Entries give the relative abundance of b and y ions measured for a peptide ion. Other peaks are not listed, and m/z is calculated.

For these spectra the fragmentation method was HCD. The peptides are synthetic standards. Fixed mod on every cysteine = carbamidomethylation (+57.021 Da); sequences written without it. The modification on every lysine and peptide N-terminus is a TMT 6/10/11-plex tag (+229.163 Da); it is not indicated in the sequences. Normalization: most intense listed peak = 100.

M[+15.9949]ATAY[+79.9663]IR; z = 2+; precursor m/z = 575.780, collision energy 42
175.119 | 100 = y1 / 288.203 | 10 = y2 / 377.206 | 8 = b1 / 448.243 | 3 = b2 / 531.233 | 4 = y3 / 549.290 | 6 = b3
602.270 | 42 = y4 / 620.328 | 14 = b4 / 703.317 | 25 = y5 / 774.355 | 56 = y6 / 863.357 | 5 = b5

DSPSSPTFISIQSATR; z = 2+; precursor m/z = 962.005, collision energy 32
175.119 | 50 = y1 / 345.197 | 100 = b1 / 432.229 | 75 = b2 / 616.314 | 25 = b4 / 703.346 | 50 = b5 / 762.410 | 25 = y7
1161.599 | 25 = b9 / 1220.663 | 50 = y11 / 1491.780 | 75 = y14 / 1578.812 | 50 = y15

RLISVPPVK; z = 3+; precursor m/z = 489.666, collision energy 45
193.639 | 25 = b1^2 / 250.181 | 9 = b2^2 / 286.702 | 23 = y3^2 / 306.723 | 7 = b3^2 / 335.228 | 13 = y4^2 / 350.239 | 26 = b4^2
376.276 | 100 = y1 / 384.763 | 1 = y5^2 / 386.271 | 34 = b1 / 399.774 | 4 = b5^2 / 448.300 | 8 = b6^2 / 475.344 | 50 = y2
496.826 | 1 = b7^2 / 499.355 | 8 = b2 / 572.397 | 89 = y3 / 612.439 | 9 = b3 / 669.450 | 27 = y4 / 699.471 | 27 = b4
768.518 | 2 = y5 / 798.540 | 6 = b5

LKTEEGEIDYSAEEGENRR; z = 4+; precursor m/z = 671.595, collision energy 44
166.114 | 2 = y2^2 / 175.119 | 71 = y1 / 223.135 | 22 = y3^2 / 254.128 | 7 = y6^3 / 316.167 | 29 = y5^2 / 331.220 | 3 = y2
343.254 | 21 = b1 / 350.760 | 9 = b2^2 / 380.688 | 16 = y6^2 / 401.284 | 9 = b3^2 / 445.210 | 2 = y7^2 / 445.263 | 5 = y3
465.805 | 29 = b4^2 / 480.728 | 5 = y8^2 / 524.244 | 5 = y9^2 / 530.326 | 30 = b5^2 / 558.837 | 41 = b6^2 / 574.306 | 1 = y4
605.776 | 30 = y10^2 / 623.358 | 100 = b7^2 / 631.327 | 10 = y5 / 663.289 | 4 = y11^2 / 679.900 | 12 = b8^2 / 700.512 | 2 = b2
719.831 | 2 = y12^2 / 737.414 | 87 = b9^2 / 760.370 | 6 = y6 / 812.864 | 3 = y14^2 / 818.945 | 4 = b10^2 / 837.087 | 2 = b18^3
862.461 | 1 = b11^2 / 889.412 | 2 = y7 / 930.602 | 3 = b4 / 1047.481 | 4 = y9 / 1116.667 | 2 = b6 / 1210.545 | 4 = y10
1245.709 | 9 = b7 / 1325.572 | 2 = y11 / 1473.820 | 3 = b9

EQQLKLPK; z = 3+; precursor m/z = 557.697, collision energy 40
237.168 | 1 = y2^2 / 359.213 | 23 = b1 / 376.276 | 21 = y1 / 472.339 | 13 = y4^2 / 473.328 | 100 = y2 / 487.271 | 16 = b2
528.881 | 7 = y5^2 / 543.340 | 49 = b5^2 / 586.413 | 26 = y3 / 592.910 | 7 = y6^2 / 599.882 | 20 = b6^2 / 615.330 | 27 = b3
656.939 | 14 = y7^2 / 728.414 | 18 = b4 / 943.670 | 4 = y4 / 1056.755 | 3 = y5 / 1085.672 | 7 = b5 / 1198.756 | 4 = b6

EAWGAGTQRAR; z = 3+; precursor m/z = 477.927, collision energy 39
175.119 | 79 = y1 / 246.156 | 18 = y2 / 265.662 | 9 = y4^2 / 316.185 | 7 = y5^2 / 344.696 | 9 = y6^2 / 359.213 | 30 = b1
380.215 | 11 = y7^2 / 402.257 | 14 = y3 / 408.725 | 11 = y8^2 / 430.250 | 69 = b2 / 501.765 | 22 = y9^2 / 530.316 | 4 = y4
537.284 | 63 = y10^2 / 593.812 | 18 = b9^2 / 616.329 | 38 = b3 / 629.331 | 28 = b10^2 / 673.351 | 100 = b4 / 688.385 | 6 = y6
744.388 | 20 = b5 / 801.409 | 19 = b6 / 816.443 | 11 = y8 / 1002.523 | 5 = y9

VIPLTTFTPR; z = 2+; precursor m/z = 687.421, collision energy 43
175.119 | 10 = y1 / 272.172 | 20 = y2 / 329.239 | 100 = b1 / 373.219 | 3 = y3 / 442.323 | 51 = b2 / 520.288 | 3 = y4
539.375 | 2 = b3 / 621.336 | 3 = y5 / 652.460 | 8 = b4 / 722.383 | 4 = y6 / 753.507 | 5 = b5 / 835.467 | 2 = y7
854.555 | 5 = b6 / 932.520 | 24 = y8 / 1045.604 | 8 = y9

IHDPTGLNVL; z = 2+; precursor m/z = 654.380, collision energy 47
132.102 | 2 = y1 / 231.170 | 4 = y2 / 343.254 | 32 = b1 / 397.224 | 6 = b5^2 / 425.735 | 14 = b6^2 / 480.313 | 22 = b2
483.256 | 2 = y9^2 / 595.340 | 100 = b3 / 692.393 | 1 = b4 / 793.441 | 2 = b5 / 850.462 | 7 = b6